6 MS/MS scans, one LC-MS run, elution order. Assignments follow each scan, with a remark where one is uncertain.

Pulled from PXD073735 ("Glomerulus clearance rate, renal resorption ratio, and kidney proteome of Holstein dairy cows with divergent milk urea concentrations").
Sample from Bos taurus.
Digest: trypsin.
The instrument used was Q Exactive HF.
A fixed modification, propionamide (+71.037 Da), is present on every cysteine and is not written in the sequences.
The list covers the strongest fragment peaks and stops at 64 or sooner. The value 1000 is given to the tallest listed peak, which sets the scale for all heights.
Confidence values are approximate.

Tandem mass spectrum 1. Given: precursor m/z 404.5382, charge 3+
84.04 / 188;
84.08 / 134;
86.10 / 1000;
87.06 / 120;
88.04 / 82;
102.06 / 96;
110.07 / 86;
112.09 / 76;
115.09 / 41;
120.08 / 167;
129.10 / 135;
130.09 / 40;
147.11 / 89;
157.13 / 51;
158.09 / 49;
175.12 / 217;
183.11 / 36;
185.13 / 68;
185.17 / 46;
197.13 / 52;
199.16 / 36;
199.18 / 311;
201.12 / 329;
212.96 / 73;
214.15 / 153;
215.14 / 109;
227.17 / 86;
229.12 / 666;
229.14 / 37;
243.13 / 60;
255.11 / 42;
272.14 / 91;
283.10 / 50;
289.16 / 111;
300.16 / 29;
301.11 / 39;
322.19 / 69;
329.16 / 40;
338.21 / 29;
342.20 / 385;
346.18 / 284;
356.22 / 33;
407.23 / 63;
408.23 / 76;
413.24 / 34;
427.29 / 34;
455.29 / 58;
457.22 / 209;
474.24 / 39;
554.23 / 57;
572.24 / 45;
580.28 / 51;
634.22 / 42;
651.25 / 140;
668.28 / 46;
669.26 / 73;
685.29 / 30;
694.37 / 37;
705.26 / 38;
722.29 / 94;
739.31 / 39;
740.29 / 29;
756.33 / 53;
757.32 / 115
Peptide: VEIIANDQ(-nh3)GNR (confidence 30%); VEIIAN(-nh3)DQGNR (confidence 25%); VEILANDQ(-nh3)GNR (confidence 10%)
Peaks accounted for for the leading candidate:
84.04 / 188 imm(E-H2O);
84.08 / 134 n/a;
86.10 / 1000 imm(L/I);
87.06 / 120 imm(N);
88.04 / 82 imm(D);
102.06 / 96 imm(E);
110.07 / 86 n/a;
112.09 / 76 imm(R-NH3);
115.09 / 41 n/a;
120.08 / 167 n/a;
129.10 / 135 n/a;
130.09 / 40 n/a;
147.11 / 89 n/a;
157.13 / 51 int(IA-CO);
158.09 / 49 y1-NH3+;
175.12 / 217 y1+;
183.11 / 36 n/a;
185.13 / 68 int(IA);
185.17 / 46 n/a;
197.13 / 52 n/a;
199.16 / 36 n/a;
199.18 / 311 int(II-CO);
201.12 / 329 a2+;
212.96 / 73 n/a;
214.15 / 153 n/a;
215.14 / 109 int(EI-CO);
227.17 / 86 int(II);
229.12 / 666 b2+;
229.14 / 37 n/a;
243.13 / 60 int(EI);
255.11 / 42 n/a;
272.14 / 91 y2-NH3+;
283.10 / 50 int(Q(-nh3)GN);
289.16 / 111 y2+;
300.16 / 29 n/a;
301.11 / 39 int(AND);
322.19 / 69 n/a;
329.16 / 40 y3-NH3+;
338.21 / 29 int(EII-H2O);
342.20 / 385 b3+;
346.18 / 284 y3+;
356.22 / 33 int(EII);
407.23 / 63 n/a;
408.23 / 76 n/a;
413.24 / 34 n/a;
427.29 / 34 a4+;
455.29 / 58 b4+;
457.22 / 209 y4+;
474.24 / 39 n/a;
554.23 / 57 y5-H2O+;
572.24 / 45 y5+;
580.28 / 51 n/a;
634.22 / 42 n/a;
651.25 / 140 n/a;
668.28 / 46 y6-H2O+;
669.26 / 73 y6-NH3+;
685.29 / 30 n/a;
694.37 / 37 n/a;
705.26 / 38 n/a;
722.29 / 94 n/a;
739.31 / 39 y7-H2O+;
740.29 / 29 y7-NH3+;
756.33 / 53 n/a;
757.32 / 115 y7+

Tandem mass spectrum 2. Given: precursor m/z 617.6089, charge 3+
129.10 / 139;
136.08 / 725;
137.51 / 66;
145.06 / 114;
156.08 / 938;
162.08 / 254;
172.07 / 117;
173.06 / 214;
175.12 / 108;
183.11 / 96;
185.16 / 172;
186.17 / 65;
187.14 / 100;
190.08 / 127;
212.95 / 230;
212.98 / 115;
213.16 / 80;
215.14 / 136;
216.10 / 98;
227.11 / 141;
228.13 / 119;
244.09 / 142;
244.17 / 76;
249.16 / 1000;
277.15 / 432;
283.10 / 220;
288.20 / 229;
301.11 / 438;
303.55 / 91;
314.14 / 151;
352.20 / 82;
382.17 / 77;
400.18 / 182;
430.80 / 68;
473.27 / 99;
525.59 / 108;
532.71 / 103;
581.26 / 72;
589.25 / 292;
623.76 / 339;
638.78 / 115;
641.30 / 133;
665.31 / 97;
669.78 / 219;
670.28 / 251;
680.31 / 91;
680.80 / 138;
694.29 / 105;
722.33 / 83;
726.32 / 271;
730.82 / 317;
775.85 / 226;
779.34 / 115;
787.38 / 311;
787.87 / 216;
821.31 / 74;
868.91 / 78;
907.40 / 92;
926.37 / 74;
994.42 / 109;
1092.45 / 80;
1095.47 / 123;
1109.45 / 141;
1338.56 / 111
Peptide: DGQVINETSQHHDDLE(me) (confidence 90%)
Peaks accounted for:
129.10 / 139 n/a;
136.08 / 725 n/a;
137.51 / 66 n/a;
145.06 / 114 a2+;
156.08 / 938 n/a;
162.08 / 254 y1+;
172.07 / 117 n/a;
173.06 / 214 b2+;
175.12 / 108 n/a;
183.11 / 96 n/a;
185.16 / 172 n/a;
186.17 / 65 n/a;
187.14 / 100 n/a;
190.08 / 127 n/a;
212.95 / 230 n/a;
212.98 / 115 n/a;
213.16 / 80 n/a;
215.14 / 136 n/a;
216.10 / 98 n/a;
227.11 / 141 n/a;
228.13 / 119 n/a;
244.09 / 142 n/a;
244.17 / 76 n/a;
249.16 / 1000 n/a;
277.15 / 432 n/a;
283.10 / 220 b3-H2O+;
288.20 / 229 n/a;
301.11 / 438 b3+;
303.55 / 91 n/a;
314.14 / 151 n/a;
352.20 / 82 n/a;
382.17 / 77 b4-H2O+;
400.18 / 182 b4+;
430.80 / 68 n/a;
473.27 / 99 n/a;
525.59 / 108 n/a;
532.71 / 103 n/a;
581.26 / 72 n/a;
589.25 / 292 n/a;
623.76 / 339 n/a;
638.78 / 115 n/a;
641.30 / 133 n/a;
665.31 / 97 n/a;
669.78 / 219 y11++;
670.28 / 251 y11++ isotope;
680.31 / 91 n/a;
680.80 / 138 n/a;
694.29 / 105 n/a;
722.33 / 83 b13-H2O++;
726.32 / 271 y12++;
730.82 / 317 n/a;
775.85 / 226 y13++;
779.34 / 115 y6+;
787.38 / 311 n/a;
787.87 / 216 n/a;
821.31 / 74 n/a;
868.91 / 78 n/a;
907.40 / 92 y7+;
926.37 / 74 n/a;
994.42 / 109 y8+;
1092.45 / 80 n/a;
1095.47 / 123 y9+;
1109.45 / 141 n/a;
1338.56 / 111 y11+

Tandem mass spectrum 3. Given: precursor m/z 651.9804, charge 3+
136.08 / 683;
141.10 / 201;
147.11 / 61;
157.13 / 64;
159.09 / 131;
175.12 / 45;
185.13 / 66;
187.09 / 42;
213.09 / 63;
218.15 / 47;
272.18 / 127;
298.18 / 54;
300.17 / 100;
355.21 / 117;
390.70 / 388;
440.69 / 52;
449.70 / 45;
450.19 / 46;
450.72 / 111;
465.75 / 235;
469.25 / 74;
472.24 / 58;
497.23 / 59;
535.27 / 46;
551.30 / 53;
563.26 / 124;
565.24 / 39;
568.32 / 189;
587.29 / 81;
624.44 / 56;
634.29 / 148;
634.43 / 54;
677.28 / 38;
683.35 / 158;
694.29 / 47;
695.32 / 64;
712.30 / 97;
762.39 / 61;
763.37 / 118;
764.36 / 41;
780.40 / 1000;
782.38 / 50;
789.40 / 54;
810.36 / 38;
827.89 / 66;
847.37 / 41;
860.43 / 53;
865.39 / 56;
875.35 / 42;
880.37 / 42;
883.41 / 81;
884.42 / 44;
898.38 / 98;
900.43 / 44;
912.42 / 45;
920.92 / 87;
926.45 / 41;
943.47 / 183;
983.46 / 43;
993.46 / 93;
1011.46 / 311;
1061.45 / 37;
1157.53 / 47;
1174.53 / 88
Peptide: IWGNHSSTQYPDVNHAK (confidence 99%)
Peaks accounted for:
136.08 / 683 imm(Y);
141.10 / 201 n/a;
147.11 / 61 y1+;
157.13 / 64 n/a;
159.09 / 131 imm(W);
175.12 / 45 n/a;
185.13 / 66 n/a;
187.09 / 42 n/a;
213.09 / 63 int(PD);
218.15 / 47 y2+;
272.18 / 127 a2+;
298.18 / 54 n/a;
300.17 / 100 b2+;
355.21 / 117 y3+;
390.70 / 388 y7++;
440.69 / 52 n/a;
449.70 / 45 n/a;
450.19 / 46 n/a;
450.72 / 111 n/a;
465.75 / 235 n/a;
469.25 / 74 y4+;
472.24 / 58 y8++;
497.23 / 59 b9-H2O++;
535.27 / 46 n/a;
551.30 / 53 y5-NH3+;
563.26 / 124 int(PDVNH);
565.24 / 39 n/a;
568.32 / 189 y5+;
587.29 / 81 n/a;
624.44 / 56 n/a;
634.29 / 148 int(PDVNHA);
634.43 / 54 n/a;
677.28 / 38 n/a;
683.35 / 158 y6+;
694.29 / 47 n/a;
695.32 / 64 n/a;
712.30 / 97 n/a;
762.39 / 61 y7-H2O+;
763.37 / 118 y7-NH3+;
764.36 / 41 n/a;
780.40 / 1000 y7+;
782.38 / 50 n/a;
789.40 / 54 n/a;
810.36 / 38 n/a;
827.89 / 66 y15++;
847.37 / 41 n/a;
860.43 / 53 n/a;
865.39 / 56 b8-H2O+;
875.35 / 42 n/a;
880.37 / 42 n/a;
883.41 / 81 b8+;
884.42 / 44 n/a;
898.38 / 98 n/a;
900.43 / 44 n/a;
912.42 / 45 y16-NH3++;
920.92 / 87 y16++;
926.45 / 41 y8-NH3+;
943.47 / 183 y8+;
983.46 / 43 n/a;
993.46 / 93 b9-H2O+;
1011.46 / 311 b9+;
1061.45 / 37 n/a;
1157.53 / 47 n/a;
1174.53 / 88 b10+

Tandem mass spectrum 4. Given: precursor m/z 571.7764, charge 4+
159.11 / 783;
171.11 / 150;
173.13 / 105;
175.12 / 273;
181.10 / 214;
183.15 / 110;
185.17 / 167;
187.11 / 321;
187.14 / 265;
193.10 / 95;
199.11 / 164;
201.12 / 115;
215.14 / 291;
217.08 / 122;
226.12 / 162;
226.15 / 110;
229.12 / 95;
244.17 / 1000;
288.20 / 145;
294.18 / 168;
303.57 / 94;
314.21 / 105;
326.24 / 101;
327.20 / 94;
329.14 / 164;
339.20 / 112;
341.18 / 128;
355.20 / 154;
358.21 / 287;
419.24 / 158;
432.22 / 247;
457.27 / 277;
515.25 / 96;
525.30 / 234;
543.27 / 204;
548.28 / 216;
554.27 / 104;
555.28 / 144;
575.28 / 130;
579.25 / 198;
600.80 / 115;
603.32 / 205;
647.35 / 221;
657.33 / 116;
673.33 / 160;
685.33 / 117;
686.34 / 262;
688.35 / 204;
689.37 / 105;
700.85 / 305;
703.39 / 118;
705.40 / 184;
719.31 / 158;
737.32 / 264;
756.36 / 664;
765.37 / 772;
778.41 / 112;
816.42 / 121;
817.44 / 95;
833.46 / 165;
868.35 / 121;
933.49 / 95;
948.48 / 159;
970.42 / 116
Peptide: IPSAVGYQPTLATDMGTM(ox)QER picked at isotope +2 (confidence 90%)
Peaks accounted for:
159.11 / 783 n/a;
171.11 / 150 n/a;
173.13 / 105 n/a;
175.12 / 273 y1+;
181.10 / 214 n/a;
183.15 / 110 a2+;
185.17 / 167 n/a;
187.11 / 321 n/a;
187.14 / 265 n/a;
193.10 / 95 n/a;
199.11 / 164 n/a;
201.12 / 115 n/a;
215.14 / 291 n/a;
217.08 / 122 n/a;
226.12 / 162 n/a;
226.15 / 110 n/a;
229.12 / 95 n/a;
244.17 / 1000 n/a;
288.20 / 145 n/a;
294.18 / 168 n/a;
303.57 / 94 n/a;
314.21 / 105 n/a;
326.24 / 101 n/a;
327.20 / 94 n/a;
329.14 / 164 n/a;
339.20 / 112 n/a;
341.18 / 128 n/a;
355.20 / 154 n/a;
358.21 / 287 n/a;
419.24 / 158 n/a;
432.22 / 247 y3+;
457.27 / 277 n/a;
515.25 / 96 y4-CH4SO+;
525.30 / 234 b6+;
543.27 / 204 n/a;
548.28 / 216 n/a;
554.27 / 104 n/a;
555.28 / 144 n/a;
575.28 / 130 n/a;
579.25 / 198 y4+;
600.80 / 115 n/a;
603.32 / 205 n/a;
647.35 / 221 n/a;
657.33 / 116 n/a;
673.33 / 160 y6-CH4SO+;
685.33 / 117 n/a;
686.34 / 262 n/a;
688.35 / 204 b7+;
689.37 / 105 n/a;
700.85 / 305 n/a;
703.39 / 118 n/a;
705.40 / 184 n/a;
719.31 / 158 y6-H2O+;
737.32 / 264 y6+;
756.36 / 664 n/a;
765.37 / 772 n/a;
778.41 / 112 n/a;
816.42 / 121 b8+;
817.44 / 95 n/a;
833.46 / 165 n/a;
868.35 / 121 y7+;
933.49 / 95 n/a;
948.48 / 159 n/a;
970.42 / 116 n/a

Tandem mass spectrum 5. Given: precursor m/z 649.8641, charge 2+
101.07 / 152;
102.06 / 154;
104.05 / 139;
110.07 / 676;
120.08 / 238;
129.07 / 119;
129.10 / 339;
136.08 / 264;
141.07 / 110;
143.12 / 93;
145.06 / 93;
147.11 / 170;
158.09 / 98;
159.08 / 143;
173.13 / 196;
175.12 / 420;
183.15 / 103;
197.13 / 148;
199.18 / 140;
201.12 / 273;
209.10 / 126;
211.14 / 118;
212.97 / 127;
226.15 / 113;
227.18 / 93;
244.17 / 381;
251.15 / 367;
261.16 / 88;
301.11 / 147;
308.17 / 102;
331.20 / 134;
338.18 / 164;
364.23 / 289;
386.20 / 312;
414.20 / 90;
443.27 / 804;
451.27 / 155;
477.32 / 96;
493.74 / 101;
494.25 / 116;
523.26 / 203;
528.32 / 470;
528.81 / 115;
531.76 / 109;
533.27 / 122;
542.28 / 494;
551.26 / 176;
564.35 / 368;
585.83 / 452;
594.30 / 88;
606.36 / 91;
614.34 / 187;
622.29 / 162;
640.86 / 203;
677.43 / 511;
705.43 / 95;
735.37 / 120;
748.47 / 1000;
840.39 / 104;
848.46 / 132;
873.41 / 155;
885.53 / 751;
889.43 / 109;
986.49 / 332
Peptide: AGN(deam)GIHAILLYR (confidence 99%)
Peaks accounted for:
101.07 / 152 a2+;
102.06 / 154 n/a;
104.05 / 139 n/a;
110.07 / 676 imm(H);
120.08 / 238 n/a;
129.07 / 119 b2+;
129.10 / 339 n/a;
136.08 / 264 imm(Y);
141.07 / 110 n/a;
143.12 / 93 n/a;
145.06 / 93 n/a;
147.11 / 170 n/a;
158.09 / 98 y1-NH3+;
159.08 / 143 n/a;
173.13 / 196 n/a;
175.12 / 420 y1+;
183.15 / 103 n/a;
197.13 / 148 n/a;
199.18 / 140 int(IL-CO);
201.12 / 273 n/a;
209.10 / 126 int(HA);
211.14 / 118 n/a;
212.97 / 127 n/a;
226.15 / 113 n/a;
227.18 / 93 int(IL);
244.17 / 381 n/a;
251.15 / 367 int(IH);
261.16 / 88 n/a;
301.11 / 147 b4+;
308.17 / 102 int(GIH);
331.20 / 134 n/a;
338.18 / 164 y2+;
364.23 / 289 n/a;
386.20 / 312 a5+;
414.20 / 90 b5+;
443.27 / 804 y7++;
451.27 / 155 y3+;
477.32 / 96 n/a;
493.74 / 101 n/a;
494.25 / 116 n/a;
523.26 / 203 a6+;
528.32 / 470 y9++;
528.81 / 115 n/a;
531.76 / 109 n/a;
533.27 / 122 n/a;
542.28 / 494 n/a;
551.26 / 176 b6+;
564.35 / 368 y4+;
585.83 / 452 y10++;
594.30 / 88 a7+;
606.36 / 91 n/a;
614.34 / 187 y11++;
622.29 / 162 b7+;
640.86 / 203 precursor-H2O++;
677.43 / 511 y5+;
705.43 / 95 n/a;
735.37 / 120 b8+;
748.47 / 1000 y6+;
840.39 / 104 n/a;
848.46 / 132 b9+;
873.41 / 155 n/a;
885.53 / 751 y7+;
889.43 / 109 n/a;
986.49 / 332 n/a

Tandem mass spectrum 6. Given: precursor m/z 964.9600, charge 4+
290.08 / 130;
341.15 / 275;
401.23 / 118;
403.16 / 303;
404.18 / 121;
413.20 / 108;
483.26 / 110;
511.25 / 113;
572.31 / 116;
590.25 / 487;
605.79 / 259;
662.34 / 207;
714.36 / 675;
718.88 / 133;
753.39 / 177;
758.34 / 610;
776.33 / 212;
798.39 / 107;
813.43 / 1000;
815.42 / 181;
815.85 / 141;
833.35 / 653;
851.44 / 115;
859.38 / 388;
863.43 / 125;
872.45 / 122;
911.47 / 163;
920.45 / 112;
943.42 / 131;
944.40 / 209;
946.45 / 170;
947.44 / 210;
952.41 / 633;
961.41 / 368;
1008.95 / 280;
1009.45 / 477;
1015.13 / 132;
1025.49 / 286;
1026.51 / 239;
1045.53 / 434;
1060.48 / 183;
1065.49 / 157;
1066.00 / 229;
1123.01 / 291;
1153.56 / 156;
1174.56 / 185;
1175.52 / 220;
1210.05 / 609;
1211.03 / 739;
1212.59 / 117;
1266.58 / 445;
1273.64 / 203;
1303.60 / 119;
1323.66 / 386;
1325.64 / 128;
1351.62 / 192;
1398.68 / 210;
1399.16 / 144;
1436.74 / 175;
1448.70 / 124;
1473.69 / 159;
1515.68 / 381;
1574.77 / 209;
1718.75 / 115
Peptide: IMRPTDVPDQGLLCDLLWSDPDKDVQGWGENDR picked at isotope +2 (confidence 99%)
Peaks accounted for:
290.08 / 130 int(CD);
341.15 / 275 int(PDQ);
401.23 / 118 b3+;
403.16 / 303 int(LCD);
404.18 / 121 y3+;
413.20 / 108 int(PTDV);
483.26 / 110 n/a;
511.25 / 113 n/a;
572.31 / 116 n/a;
590.25 / 487 y5+;
605.79 / 259 b11++;
662.34 / 207 b12++;
714.36 / 675 b6+;
718.88 / 133 b13++;
753.39 / 177 n/a;
758.34 / 610 y13++;
776.33 / 212 y6+;
798.39 / 107 n/a;
813.43 / 1000 b7+;
815.42 / 181 n/a;
815.85 / 141 y14++;
833.35 / 653 y7+;
851.44 / 115 n/a;
859.38 / 388 y15++;
863.43 / 125 b15++;
872.45 / 122 n/a;
911.47 / 163 n/a;
920.45 / 112 n/a;
943.42 / 131 y8-H2O+;
944.40 / 209 y8-NH3+;
946.45 / 170 n/a;
947.44 / 210 n/a;
952.41 / 633 y16++;
961.41 / 368 y8+;
1008.95 / 280 y17++;
1009.45 / 477 y17++ isotope;
1015.13 / 132 n/a;
1025.49 / 286 b9+;
1026.51 / 239 n/a;
1045.53 / 434 n/a;
1060.48 / 183 y9+;
1065.49 / 157 y18++;
1066.00 / 229 y18++ isotope;
1123.01 / 291 y19++;
1153.56 / 156 b10+;
1174.56 / 185 n/a;
1175.52 / 220 y10+;
1210.05 / 609 y20++;
1211.03 / 739 n/a;
1212.59 / 117 n/a;
1266.58 / 445 y21++;
1273.64 / 203 n/a;
1303.60 / 119 y11+;
1323.66 / 386 b12+;
1325.64 / 128 n/a;
1351.62 / 192 y23++;
1398.68 / 210 n/a;
1399.16 / 144 n/a;
1436.74 / 175 b13+;
1448.70 / 124 n/a;
1473.69 / 159 n/a;
1515.68 / 381 y13+;
1574.77 / 209 n/a;
1718.75 / 115 n/a